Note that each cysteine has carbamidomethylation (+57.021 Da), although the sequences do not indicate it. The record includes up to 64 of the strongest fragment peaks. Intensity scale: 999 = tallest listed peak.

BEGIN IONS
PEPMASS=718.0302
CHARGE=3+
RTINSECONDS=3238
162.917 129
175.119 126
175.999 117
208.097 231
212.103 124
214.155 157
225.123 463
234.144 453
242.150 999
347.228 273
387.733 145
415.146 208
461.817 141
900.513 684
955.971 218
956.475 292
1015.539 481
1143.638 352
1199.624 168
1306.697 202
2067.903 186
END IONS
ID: LQTATDESYKDPTNIQLSK
ID confidence: 90%
Close rivals: nothing close
Calculated monoisotopic mass: 2151.0695 Da
Mass error: -0.4 ppm
Species: Dicentrarchus labrax
Identified fragments: 214.155 a2 | 225.123 b2-NH3 | 234.144 y2 | 242.150 b2 | 347.228 y3 | 900.513 y8 | 955.971 y17^2 | 956.475 y17^2 isotope | 1015.539 y9 | 1143.638 y10 | 1306.697 y11

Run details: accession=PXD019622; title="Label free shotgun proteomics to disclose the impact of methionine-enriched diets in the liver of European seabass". Source species: Dicentrarchus labrax. Sample conditions: material: liver; time: 85 days of feeding. Peptides were produced with trypsin as the protease. Spectra were acquired on Q Exactive.